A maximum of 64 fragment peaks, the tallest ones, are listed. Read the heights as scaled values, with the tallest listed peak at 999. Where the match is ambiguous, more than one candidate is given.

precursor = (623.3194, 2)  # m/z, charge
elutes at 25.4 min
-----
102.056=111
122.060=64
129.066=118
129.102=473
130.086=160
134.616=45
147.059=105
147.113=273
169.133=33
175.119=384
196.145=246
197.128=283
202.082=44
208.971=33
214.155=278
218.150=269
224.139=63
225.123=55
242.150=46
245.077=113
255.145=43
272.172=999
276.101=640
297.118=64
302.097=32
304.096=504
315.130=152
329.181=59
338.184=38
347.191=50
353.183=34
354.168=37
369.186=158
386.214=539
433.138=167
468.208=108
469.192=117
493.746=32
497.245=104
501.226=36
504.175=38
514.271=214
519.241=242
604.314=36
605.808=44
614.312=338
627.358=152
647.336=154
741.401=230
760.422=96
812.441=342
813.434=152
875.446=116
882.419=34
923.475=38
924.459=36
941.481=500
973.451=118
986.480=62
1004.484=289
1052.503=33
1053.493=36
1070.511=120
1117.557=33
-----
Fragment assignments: 147.113 -> y1 +K, 218.150 -> y2 +A, 347.191 -> y3 +E, 519.241 -> y5 +GD, 647.336 -> y6 +K, 760.422 -> y7 +L, 875.446 -> y8 +D, 1004.484 -> y9 +E, 242.150 -> b2 +QI, 129.102 -> y1-H2O, 130.086 -> y1-NH3, 329.181 -> y3-H2O, 501.226 -> y5-H2O, 986.480 -> y9-H2O, 493.746 -> y9-H2O²⁺, 224.139 -> b2-H2O, 225.123 -> b2-NH3, 353.183 -> b3-H2O, 354.168 -> b3-NH3, 468.208 -> b4-H2O, 469.192 -> b4-NH3, 882.419 -> b8-NH3, 214.155 -> a2, 614.312 -> precursor-H2O²⁺, 302.097 -> internal GDE, 102.056 -> immonium E
Likeliest peptide: QIEDLKGDEAK (confidence 99%)
Precursor error: -0.5 ppm
Cleavages seen: 8 of 10
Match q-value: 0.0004
From protein: Cingulin-like protein 1 (CGNL1, Q0VF96)
Protein positions: 851-861

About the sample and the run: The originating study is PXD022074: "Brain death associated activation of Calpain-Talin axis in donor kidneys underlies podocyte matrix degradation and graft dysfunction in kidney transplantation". The sample material stems from Homo sapiens. Peptides were generated by digestion with trypsin. The instrument used was Q Exactive HF.